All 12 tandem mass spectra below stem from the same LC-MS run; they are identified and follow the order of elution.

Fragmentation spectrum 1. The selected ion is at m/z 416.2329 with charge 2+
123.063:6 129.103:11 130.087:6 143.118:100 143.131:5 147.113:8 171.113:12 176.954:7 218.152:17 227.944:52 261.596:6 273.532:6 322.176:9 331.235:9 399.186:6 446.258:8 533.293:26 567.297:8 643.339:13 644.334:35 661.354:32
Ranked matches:
1. GIQSDLAK (confident, 99%)
Bonds covered: 6 of 7
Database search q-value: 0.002
Labelled peaks:
123.063 6 n/a
129.103 11 y1-H2O
130.087 6 y1-NH3
143.118 100 a2
143.131 5 n/a
147.113 8 y1
171.113 12 b2
176.954 7 n/a
218.152 17 y2
227.944 52 n/a
261.596 6 n/a
273.532 6 n/a
322.176 9 y6-H2O++
331.235 9 y3
399.186 6 n/a
446.258 8 y4
533.293 26 y5
567.297 8 n/a
643.339 13 y6-H2O
644.334 35 y6-NH3
661.354 32 y6

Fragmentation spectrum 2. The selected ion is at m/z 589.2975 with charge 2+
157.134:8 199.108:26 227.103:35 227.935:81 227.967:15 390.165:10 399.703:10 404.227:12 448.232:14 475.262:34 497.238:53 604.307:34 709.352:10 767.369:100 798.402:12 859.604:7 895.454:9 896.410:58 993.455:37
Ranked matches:
1. LAPEYEAAASR (confident, 99%)
Bonds covered: 6 of 10
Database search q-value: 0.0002
Protein: Protein disulfide-isomerase (GW7_18775, G5BM53)
Labelled peaks:
157.134 8 a2
199.108 26 internal PE-CO
227.103 35 internal PE
227.935 81 n/a
227.967 15 n/a
390.165 10 internal PEY
399.703 10 n/a
404.227 12 y4
448.232 14 n/a
475.262 34 y5
497.238 53 y9++
604.307 34 y6
709.352 10 n/a
767.369 100 y7
798.402 12 n/a
859.604 7 n/a
895.454 9 n/a
896.410 58 y8
993.455 37 y9

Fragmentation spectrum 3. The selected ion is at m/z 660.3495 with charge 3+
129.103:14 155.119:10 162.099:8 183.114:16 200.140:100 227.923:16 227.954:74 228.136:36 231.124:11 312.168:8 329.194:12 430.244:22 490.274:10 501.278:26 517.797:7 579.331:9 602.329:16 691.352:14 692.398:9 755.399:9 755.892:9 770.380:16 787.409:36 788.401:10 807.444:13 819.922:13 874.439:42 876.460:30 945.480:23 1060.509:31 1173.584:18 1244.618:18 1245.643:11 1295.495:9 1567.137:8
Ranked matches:
1. NILEKHALDASQGTATGPR (confident, 99%)
Bonds covered: 14 of 18
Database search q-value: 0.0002
Labelled peaks:
129.103 14 n/a
155.119 10 n/a
162.099 8 n/a
183.114 16 n/a
200.140 100 a2
227.923 16 n/a
227.954 74 n/a
228.136 36 b2
231.124 11 n/a
312.168 8 y3-NH3
329.194 12 y3
430.244 22 y4
490.274 10 n/a
501.278 26 y5
517.797 7 b9++
579.331 9 n/a
602.329 16 y6
691.352 14 y14++
692.398 9 n/a
755.399 9 y15++
755.892 9 n/a
770.380 16 y8-NH3
787.409 36 y8
788.401 10 n/a
807.444 13 n/a
819.922 13 y16++
874.439 42 y9
876.460 30 y17++
945.480 23 y10
1060.509 31 y11
1173.584 18 y12
1244.618 18 y13
1245.643 11 n/a
1295.495 9 n/a
1567.137 8 n/a

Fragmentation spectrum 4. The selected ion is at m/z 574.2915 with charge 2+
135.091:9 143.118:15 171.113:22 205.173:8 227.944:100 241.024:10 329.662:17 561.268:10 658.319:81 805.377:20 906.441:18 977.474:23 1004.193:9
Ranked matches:
1. VAATFPGDVDR (confident, 99%)
Bonds covered: 5 of 10
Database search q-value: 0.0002
Protein: Alpha-1,4 glucan phosphorylase (PYGM, A0A0P6J327)
Labelled peaks:
135.091 9 n/a
143.118 15 a2
171.113 22 b2
205.173 8 n/a
227.944 100 n/a
241.024 10 n/a
329.662 17 y6++
561.268 10 y5
658.319 81 y6
805.377 20 y7
906.441 18 y8
977.474 23 y9
1004.193 9 n/a

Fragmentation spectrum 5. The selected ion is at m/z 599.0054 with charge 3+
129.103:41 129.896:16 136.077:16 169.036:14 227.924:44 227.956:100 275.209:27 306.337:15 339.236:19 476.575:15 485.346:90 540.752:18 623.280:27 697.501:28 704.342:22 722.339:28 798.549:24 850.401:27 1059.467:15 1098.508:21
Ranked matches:
1. ESSIHSVQETVLPIKK (probable, 90%)
Bonds covered: 4 of 15
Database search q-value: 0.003
Protein: Methyl-CpG-binding protein 2 (Mecp2, A0AAX6SES9)
Labelled peaks:
129.103 41 y1-H2O
129.896 16 n/a
136.077 16 n/a
169.036 14 n/a
227.924 44 n/a
227.956 100 n/a
275.209 27 y2
306.337 15 n/a
339.236 19 n/a
476.575 15 n/a
485.346 90 y4
540.752 18 b10-H2O++
623.280 27 b6-H2O
697.501 28 y6
704.342 22 n/a
722.339 28 n/a
798.549 24 y7
850.401 27 n/a
1059.467 15 n/a
1098.508 21 b10

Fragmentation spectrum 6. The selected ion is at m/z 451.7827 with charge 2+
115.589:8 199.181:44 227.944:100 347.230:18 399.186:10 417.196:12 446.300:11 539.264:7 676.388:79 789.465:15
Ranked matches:
1. LLTEVSLK (confident, 99%)
Bonds covered: 4 of 7
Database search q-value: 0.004
Protein: Phenylalanine--tRNA ligase alpha subunit (Farsa, A0AAX6QFI4)
Labelled peaks:
115.589 8 n/a
199.181 44 a2
227.944 100 n/a
347.230 18 y3
399.186 10 n/a
417.196 12 internal TEVS
446.300 11 y4
539.264 7 n/a
676.388 79 y6
789.465 15 y7

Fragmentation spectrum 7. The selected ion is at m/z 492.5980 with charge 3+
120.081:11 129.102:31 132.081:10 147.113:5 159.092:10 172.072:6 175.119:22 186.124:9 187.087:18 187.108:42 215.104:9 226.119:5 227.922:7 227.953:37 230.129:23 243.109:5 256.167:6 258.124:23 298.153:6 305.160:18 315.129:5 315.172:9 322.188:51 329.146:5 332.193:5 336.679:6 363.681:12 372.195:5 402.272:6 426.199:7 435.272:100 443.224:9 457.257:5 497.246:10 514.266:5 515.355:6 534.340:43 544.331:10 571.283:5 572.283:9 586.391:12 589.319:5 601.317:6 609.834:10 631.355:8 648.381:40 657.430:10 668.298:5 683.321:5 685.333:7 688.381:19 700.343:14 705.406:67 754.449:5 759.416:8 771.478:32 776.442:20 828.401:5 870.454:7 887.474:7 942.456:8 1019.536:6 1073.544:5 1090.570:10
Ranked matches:
1. AWKADQAGNVIFR (confident, 99%)
Bonds covered: 11 of 12
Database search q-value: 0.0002
Labelled peaks:
120.081 11 imm(F)
129.102 31 n/a
132.081 10 n/a
147.113 5 n/a
159.092 10 imm(W)
172.072 6 internal GN
175.119 22 y1
186.124 9 n/a
187.087 18 n/a
187.108 42 n/a
215.104 9 n/a
226.119 5 n/a
227.922 7 n/a
227.953 37 n/a
230.129 23 a2
243.109 5 internal AGN
256.167 6 n/a
258.124 23 b2
298.153 6 n/a
305.160 18 y2-NH3
315.129 5 internal ADQ
315.172 9 n/a
322.188 51 y2
329.146 5 n/a
332.193 5 n/a
336.679 6 n/a
363.681 12 n/a
372.195 5 n/a
402.272 6 n/a
426.199 7 n/a
435.272 100 y3
443.224 9 internal KADQ
457.257 5 b4
497.246 10 n/a
514.266 5 n/a
515.355 6 n/a
534.340 43 y4
544.331 10 n/a
571.283 5 n/a
572.283 9 b5
586.391 12 n/a
589.319 5 n/a
601.317 6 y11-NH3++
609.834 10 y11++
631.355 8 y5-NH3
648.381 40 y5
657.430 10 n/a
668.298 5 n/a
683.321 5 b6-NH3
685.333 7 n/a
688.381 19 y6-NH3
700.343 14 b6
705.406 67 y6
754.449 5 n/a
759.416 8 y7-NH3
771.478 32 n/a
776.442 20 y7
828.401 5 b8
870.454 7 n/a
887.474 7 y8-NH3
942.456 8 n/a
1019.536 6 y9
1073.544 5 y10-NH3
1090.570 10 y10
Probably co-isolated: DVNAAIAAIK/2 at m/z 493.29, with y1 147.113, b2 215.104, b3 329.146, y4 402.272, y5 515.355, y6 586.391, y7 657.430, y8 771.478

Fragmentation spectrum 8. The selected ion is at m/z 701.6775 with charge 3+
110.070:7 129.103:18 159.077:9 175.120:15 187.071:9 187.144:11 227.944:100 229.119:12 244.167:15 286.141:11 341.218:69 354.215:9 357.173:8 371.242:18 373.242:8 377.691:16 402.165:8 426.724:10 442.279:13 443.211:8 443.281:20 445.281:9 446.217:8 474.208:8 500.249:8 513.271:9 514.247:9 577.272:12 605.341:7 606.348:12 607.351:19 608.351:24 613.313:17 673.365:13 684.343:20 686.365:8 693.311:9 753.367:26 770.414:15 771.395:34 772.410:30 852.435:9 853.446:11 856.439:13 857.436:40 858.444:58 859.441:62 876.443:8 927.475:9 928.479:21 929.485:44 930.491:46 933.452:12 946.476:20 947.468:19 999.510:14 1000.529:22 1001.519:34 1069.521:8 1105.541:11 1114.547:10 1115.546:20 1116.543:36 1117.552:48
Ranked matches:
1. HAFTGVASVESASGEAFNPPK (probable, 90%)
Bonds covered: 9 of 20
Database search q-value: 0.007
Protein: Alpha-2-HS-glycoprotein (Ahsg, G5BT89)
Labelled peaks:
110.070 7 imm(H)
129.103 18 y1-H2O
159.077 9 n/a
175.120 15 n/a
187.071 9 n/a
187.144 11 n/a
227.944 100 n/a
229.119 12 n/a
244.167 15 y2
286.141 11 n/a
341.218 69 y3
354.215 9 n/a
357.173 8 n/a
371.242 18 n/a
373.242 8 n/a
377.691 16 n/a
402.165 8 n/a
426.724 10 b9-H2O++
442.279 13 n/a
443.211 8 n/a
443.281 20 n/a
445.281 9 n/a
446.217 8 n/a
474.208 8 n/a
500.249 8 b10++
513.271 9 n/a
514.247 9 b5
577.272 12 n/a
605.341 7 n/a
606.348 12 n/a
607.351 19 n/a
608.351 24 n/a
613.313 17 b6
673.365 13 y6
684.343 20 b7
686.365 8 n/a
693.311 9 n/a
753.367 26 b8-H2O
770.414 15 n/a
771.395 34 n/a
772.410 30 n/a
852.435 9 b9-H2O
853.446 11 n/a
856.439 13 n/a
857.436 40 n/a
858.444 58 n/a
859.441 62 y8
876.443 8 n/a
927.475 9 n/a
928.479 21 n/a
929.485 44 n/a
930.491 46 n/a
933.452 12 n/a
946.476 20 y9
947.468 19 n/a
999.510 14 n/a
1000.529 22 n/a
1001.519 34 n/a
1069.521 8 n/a
1105.541 11 n/a
1114.547 10 n/a
1115.546 20 n/a
1116.543 36 n/a
1117.552 48 n/a

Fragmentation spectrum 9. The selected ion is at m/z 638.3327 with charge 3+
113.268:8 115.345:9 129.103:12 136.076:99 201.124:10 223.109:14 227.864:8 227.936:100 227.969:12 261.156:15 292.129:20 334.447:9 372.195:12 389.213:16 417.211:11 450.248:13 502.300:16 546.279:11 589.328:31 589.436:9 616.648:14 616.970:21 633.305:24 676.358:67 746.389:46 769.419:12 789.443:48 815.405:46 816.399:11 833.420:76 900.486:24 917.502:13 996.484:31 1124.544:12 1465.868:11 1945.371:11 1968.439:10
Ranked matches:
1. M[+15.9949]RIESLSYQLSSLQNK (confident, 99%)
Bonds covered: 11 of 15
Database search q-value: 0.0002
Labelled peaks:
113.268 8 n/a
115.345 9 n/a
129.103 12 y1-H2O
136.076 99 imm(Y)
201.124 10 internal SL
223.109 14 n/a
227.864 8 n/a
227.936 100 n/a
227.969 12 n/a
261.156 15 y2
292.129 20 internal YQ
334.447 9 n/a
372.195 12 y3-NH3
389.213 16 y3
417.211 11 b7++
450.248 13 y8-H2O++
502.300 16 y4
546.279 11 b4
589.328 31 y5
589.436 9 n/a
616.648 14 n/a
616.970 21 n/a
633.305 24 b5
676.358 67 y6
746.389 46 b6
769.419 12 b7-CH4SO
789.443 48 y7
815.405 46 b7-H2O
816.399 11 b7-NH3
833.420 76 b7
900.486 24 y8-NH3
917.502 13 y8
996.484 31 b8
1124.544 12 b9
1465.868 11 n/a
1945.371 11 n/a
1968.439 10 n/a

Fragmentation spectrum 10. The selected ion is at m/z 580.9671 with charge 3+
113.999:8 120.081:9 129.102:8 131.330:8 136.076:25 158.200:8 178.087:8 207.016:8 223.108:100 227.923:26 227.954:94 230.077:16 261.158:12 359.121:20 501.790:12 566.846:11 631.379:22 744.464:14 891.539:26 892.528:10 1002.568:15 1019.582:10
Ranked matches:
1. SYNDELQFLEKINK (probable, 90%)
Bonds covered: 6 of 13
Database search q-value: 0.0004
Protein: RNA-splicing ligase RtcB homolog (Rtcb, G5BPE1)
Labelled peaks:
113.999 8 n/a
120.081 9 imm(F)
129.102 8 y1-H2O
131.330 8 n/a
136.076 25 imm(Y)
158.200 8 n/a
178.087 8 n/a
207.016 8 n/a
223.108 100 a2
227.923 26 n/a
227.954 94 n/a
230.077 16 internal ND
261.158 12 y2
359.121 20 internal NDE
501.790 12 y8-NH3++
566.846 11 y9++
631.379 22 y5
744.464 14 y6
891.539 26 y7
892.528 10 n/a
1002.568 15 y8-NH3
1019.582 10 y8

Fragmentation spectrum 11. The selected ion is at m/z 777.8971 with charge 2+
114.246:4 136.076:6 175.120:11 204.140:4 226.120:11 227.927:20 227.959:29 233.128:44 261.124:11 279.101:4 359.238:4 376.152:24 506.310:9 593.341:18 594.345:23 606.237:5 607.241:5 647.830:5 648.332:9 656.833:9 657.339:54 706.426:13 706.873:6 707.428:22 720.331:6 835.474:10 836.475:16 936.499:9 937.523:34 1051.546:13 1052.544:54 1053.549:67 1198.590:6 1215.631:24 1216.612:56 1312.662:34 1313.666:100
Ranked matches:
1. GSVPYDTELSFALR (probable, 90%)
Bonds covered: 7 of 13
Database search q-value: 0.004
Protein: Alpha-1-syntrophin (Snta1, G5BPU9)
Labelled peaks:
114.246 4 n/a
136.076 6 imm(Y)
175.120 11 y1
204.140 4 n/a
226.120 11 b3-H2O
227.927 20 n/a
227.959 29 n/a
233.128 44 n/a
261.124 11 n/a
279.101 4 n/a
359.238 4 y3
376.152 24 n/a
506.310 9 y4
593.341 18 y5
594.345 23 n/a
606.237 5 n/a
607.241 5 n/a
647.830 5 y11-NH3++
648.332 9 n/a
656.833 9 n/a
657.339 54 n/a
706.426 13 y6
706.873 6 n/a
707.428 22 n/a
720.331 6 b7
835.474 10 y7
836.475 16 n/a
936.499 9 n/a
937.523 34 n/a
1051.546 13 y9
1052.544 54 n/a
1053.549 67 n/a
1198.590 6 n/a
1215.631 24 n/a
1216.612 56 n/a
1312.662 34 n/a
1313.666 100 n/a

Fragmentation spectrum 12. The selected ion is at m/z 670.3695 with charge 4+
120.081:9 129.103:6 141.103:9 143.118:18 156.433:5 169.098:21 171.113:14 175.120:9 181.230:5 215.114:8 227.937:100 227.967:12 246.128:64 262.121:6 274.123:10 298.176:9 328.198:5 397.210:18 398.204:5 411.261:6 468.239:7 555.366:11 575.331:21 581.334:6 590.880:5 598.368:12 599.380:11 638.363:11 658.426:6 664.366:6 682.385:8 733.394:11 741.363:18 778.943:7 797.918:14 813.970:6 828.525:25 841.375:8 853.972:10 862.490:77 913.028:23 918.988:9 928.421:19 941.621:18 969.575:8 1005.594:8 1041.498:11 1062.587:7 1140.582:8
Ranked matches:
1. C[+57.0215]IPALDALTPANEDQKIGIEIIKR (probable, 90%)
Bonds covered: 11 of 23
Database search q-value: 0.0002
Protein: 60 kDa heat shock protein, mitochondrial (Hspd1, A0AAX6SAG1)
Labelled peaks:
120.081 9 n/a
129.103 6 n/a
141.103 9 internal PA-CO
143.118 18 internal IG-CO
156.433 5 n/a
169.098 21 internal PA
171.113 14 internal IG
175.120 9 y1
181.230 5 n/a
215.114 8 n/a
227.937 100 n/a
227.967 12 n/a
246.128 64 a2
262.121 6 n/a
274.123 10 b2
298.176 9 n/a
328.198 5 n/a
397.210 18 internal PALD
398.204 5 n/a
411.261 6 n/a
468.239 7 n/a
555.366 11 n/a
575.331 21 y15+++
581.334 6 internal PALDAL
590.880 5 y10-NH3++
598.368 12 n/a
599.380 11 y10++
638.363 11 n/a
658.426 6 y5
664.366 6 n/a
682.385 8 n/a
733.394 11 n/a
741.363 18 b7
778.943 7 n/a
797.918 14 n/a
813.970 6 y14++
828.525 25 y7
841.375 8 n/a
853.972 10 y15-NH3++
862.490 77 y15++
913.028 23 y16++
918.988 9 n/a
928.421 19 n/a
941.621 18 y8
969.575 8 n/a
1005.594 8 n/a
1041.498 11 n/a
1062.587 7 y19++
1140.582 8 n/a

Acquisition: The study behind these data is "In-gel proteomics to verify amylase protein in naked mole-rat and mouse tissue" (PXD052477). Species in the dataset: Mus musculus and Heterocephalus glaber. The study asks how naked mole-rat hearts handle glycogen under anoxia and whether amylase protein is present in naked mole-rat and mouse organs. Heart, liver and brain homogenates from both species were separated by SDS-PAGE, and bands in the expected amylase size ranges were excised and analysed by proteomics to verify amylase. Sample conditions: extract: in-gel tryptic digest. Digest: trypsin. Instrument and fragmentation method: Orbitrap Exploris 480, HCD.